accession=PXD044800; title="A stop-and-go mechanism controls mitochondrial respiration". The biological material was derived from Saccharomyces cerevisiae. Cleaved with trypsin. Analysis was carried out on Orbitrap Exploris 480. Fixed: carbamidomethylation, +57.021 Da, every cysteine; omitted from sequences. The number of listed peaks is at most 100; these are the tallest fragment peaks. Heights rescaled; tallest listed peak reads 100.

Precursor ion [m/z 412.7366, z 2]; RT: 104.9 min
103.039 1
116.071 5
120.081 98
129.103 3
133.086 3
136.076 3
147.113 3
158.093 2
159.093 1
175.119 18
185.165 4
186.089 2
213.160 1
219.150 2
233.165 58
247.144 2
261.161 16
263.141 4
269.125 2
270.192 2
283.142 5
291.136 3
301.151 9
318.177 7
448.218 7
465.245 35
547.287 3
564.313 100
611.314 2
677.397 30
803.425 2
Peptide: FFLVGNK
Est. probability: 45%
Other candidates: FLFVGNK (35%)
Two adjacent residues could be the other way round.
Precursor neutral mass: 823.459 Da
Peaks accounted for (best match):
147.113 y1+
318.177 y3+
677.397 y6+
564.313 b5+
129.103 y1-H2O+
301.151 y3-NH3+
185.165 internal LV-CO
213.160 internal LV
233.165 internal FL-CO
261.161 internal FL
120.081 Imm-F